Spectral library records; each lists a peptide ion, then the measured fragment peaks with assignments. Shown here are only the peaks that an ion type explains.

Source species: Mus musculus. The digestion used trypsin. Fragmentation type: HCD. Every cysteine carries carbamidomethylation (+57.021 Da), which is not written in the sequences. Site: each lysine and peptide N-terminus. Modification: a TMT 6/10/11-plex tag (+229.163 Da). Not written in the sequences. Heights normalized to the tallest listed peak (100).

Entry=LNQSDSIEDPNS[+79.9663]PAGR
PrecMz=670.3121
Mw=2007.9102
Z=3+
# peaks
102.056:11 <immonium E>,
112.088:5 <immonium R-NH3>,
175.119:17 <y1>,
203.067:3 <SD internal>,
212.103:6 <PN internal>,
230.171:28 <cleaved tag>,
232.141:11 <y2>,
303.178:4 <y3>,
315.260:6 <a1>,
340.678:4 <y7-H3PO4^2+>,
343.255:21 <b1>,
379.102:3 <PNS[+79.9663] internal>,
381.154:4 <y7-NH3^2+>,
383.205:9 <y4-NH3>,
389.666:12 <y7^2+>,
400.231:58 <y4>,
457.299:32 <b2>,
469.254:24 <y5-H3PO4>,
557.362:10 <a3>,
583.297:19 <y6-H3PO4>,
585.358:33 <b3>,
644.396:3 <a4>,
672.389:16 <b4>,
680.349:100 <y7-H3PO4>,
778.329:13 <y7>,
787.416:69 <b5>,
795.374:10 <y8-H3PO4>,
846.453:15 <a6>,
856.440:34 <b6-H2O>,
874.448:37 <b6>,
924.416:15 <y9-H3PO4>,
959.537:4 <a7>,
987.529:4 <b7>,
1231.597:5 <b9>
Reliability: high, 99%

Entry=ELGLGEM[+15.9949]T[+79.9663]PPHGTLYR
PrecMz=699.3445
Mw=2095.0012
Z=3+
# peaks
102.056:41 <immonium E>,
110.072:45 <immonium H>,
112.088:8 <immonium R-NH3>,
136.076:20 <immonium Y>,
158.093:13 <y1-NH3>,
175.120:55 <y1>,
187.072:17 <GE internal>,
195.088:8 <HG internal>,
207.125:12 <PH-CO internal>,
230.171:42 <cleaved tag>,
235.120:23 <PH internal>,
321.156:13 <y2-NH3>,
331.219:18 <a1>,
338.183:10 <y2>,
359.214:50 <b1>,
373.702:45 <y6^2+>,
413.224:6 <y7-H2O^2+>,
422.228:17 <y7^2+>,
444.303:9 <a2>,
451.268:8 <y3>,
470.755:32 <y8^2+>,
471.257:33 <y8^2+ 13C>,
472.299:27 <b2>,
529.320:84 <b3>,
552.316:10 <y4>,
609.338:65 <y5>,
614.409:23 <a4>,
642.405:58 <b4>,
746.396:44 <y6>,
800.474:32 <a6>,
828.469:74 <b6>,
843.449:100 <y7>,
911.508:9 <b7-CH4SO>,
923.484:6 <y8-NH3>,
940.503:38 <y8>,
941.506:39 <y8 13C>,
1023.540:11 <y9-H3PO4>,
1058.542:7 <b8-H3PO4>,
1059.543:7 <b8-H3PO4 13C>
Reliability: high, 99%

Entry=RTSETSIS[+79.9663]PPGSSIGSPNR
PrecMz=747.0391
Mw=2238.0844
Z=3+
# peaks
175.120:29 <y1>,
212.104:5 <PN internal>,
230.171:20 <cleaved tag>,
242.115:5 <PGS internal>,
272.136:5 <y2-NH3>,
329.145:5 <PGSS internal>,
352.202:13 <b4^2+>,
369.190:26 <y3-NH3>,
386.216:20 <y3>,
402.725:11 <b5^2+>,
437.237:4 <b6-H2O^2+>,
437.739:5 <b6-H2O^2+ 13C>,
446.242:26 <b6^2+>,
473.249:10 <y4>,
486.250:5 <y10^2+>,
530.270:29 <y5>,
537.295:73 <b8-H3PO4^2+>,
585.821:17 <b9-H3PO4^2+>,
643.354:16 <y6>,
686.371:11 <b4-NH3>,
703.394:10 <b4>,
730.385:15 <y7>,
776.447:6 <a5>,
787.414:11 <b5-NH3>,
804.445:5 <b5>,
817.419:17 <y8>,
863.477:6 <a6>,
873.462:10 <b6-H2O>,
874.442:46 <y9>,
891.474:14 <b6>,
971.493:100 <y10>,
1068.543:12 <y11>,
1073.580:20 <b8-H3PO4>,
1074.585:21 <b8-H3PO4 13C>
Reliability: high, 98%

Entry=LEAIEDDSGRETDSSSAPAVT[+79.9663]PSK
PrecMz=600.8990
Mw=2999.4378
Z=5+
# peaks
102.056:29 <immonium E>,
141.103:22 <AP-CO internal>,
157.061:3 <SS-H2O internal>,
169.098:42 <AP internal>,
175.072:3 <SS internal>,
230.171:31 <cleaved tag>,
268.166:6 <PAV internal>,
280.684:27 <y3^2+>,
315.261:5 <a1>,
322.203:17 <y4-H3PO4^2+>,
343.255:15 <b1>,
371.738:14 <y5-H3PO4^2+>,
376.277:29 <y1>,
407.255:3 <y6-H3PO4^2+>,
444.302:8 <a2>,
455.783:31 <y7-H3PO4^2+>,
463.309:47 <y2>,
472.298:68 <b2>,
504.771:8 <y7^2+>,
515.341:16 <a3>,
543.336:100 <b3>,
560.362:49 <y3>,
628.423:6 <a4>,
643.400:21 <y4-H3PO4>,
656.421:40 <b4>,
742.468:13 <y5-H3PO4>,
785.463:3 <b5>,
813.504:7 <y6-H3PO4>,
822.390:3 <b13-NH3^2+>,
830.897:11 <b13^2+>,
831.400:14 <b13^2+ 13C>,
865.908:3 <b14-NH3^2+>,
900.492:3 <b6>,
910.558:10 <y7-H3PO4>,
952.444:3 <b16-H2O^2+>,
952.940:8 <b16-NH3^2+>,
961.441:3 <b16^2+>,
996.961:3 <b17^2+>
Reliability: high, 99%